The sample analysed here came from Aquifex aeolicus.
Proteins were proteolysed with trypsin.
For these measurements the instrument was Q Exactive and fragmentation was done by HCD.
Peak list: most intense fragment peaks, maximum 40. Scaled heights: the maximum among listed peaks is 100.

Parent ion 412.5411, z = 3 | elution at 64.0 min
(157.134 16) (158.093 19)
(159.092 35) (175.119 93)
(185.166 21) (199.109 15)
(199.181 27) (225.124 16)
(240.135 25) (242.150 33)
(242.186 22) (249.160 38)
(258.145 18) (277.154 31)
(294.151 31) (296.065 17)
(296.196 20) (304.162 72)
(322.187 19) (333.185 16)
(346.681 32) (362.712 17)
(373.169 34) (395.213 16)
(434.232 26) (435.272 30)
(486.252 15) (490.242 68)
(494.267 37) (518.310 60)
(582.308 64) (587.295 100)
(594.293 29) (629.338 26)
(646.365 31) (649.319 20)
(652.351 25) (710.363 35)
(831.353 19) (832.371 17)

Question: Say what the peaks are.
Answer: {"175.119": "y1+ +R", "304.162": "y2+ +E", "490.242": "y3+ +W", "587.295": "y4+ +P", "294.151": "y4++", "277.154": "b2+ +YL", "649.319": "b5+ +KED", "158.093": "y1-NH3+", "249.160": "a2+", "240.135": "internal KE-H2O", "242.186": "internal LK", "258.145": "internal KE", "373.169": "internal KED", "486.252": "internal LKED", "159.092": "Imm-W"}

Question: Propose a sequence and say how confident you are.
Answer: {"YLKEDPWER": "99%"}

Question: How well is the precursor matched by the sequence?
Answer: The expected m/z is 412.5400, making the error +2.6 ppm.

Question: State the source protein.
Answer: Oxaloacetate decarboxylase subunit alpha (oadA, A0A9D0YS83), residues 64 to 72; it is shared, with other genes numbering 1.

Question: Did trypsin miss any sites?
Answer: 1, C-terminal to K3.

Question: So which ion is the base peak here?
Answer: Assignment for m/z 587.295: y4+, i.e. the last 4 residues (PWER), charge 1+.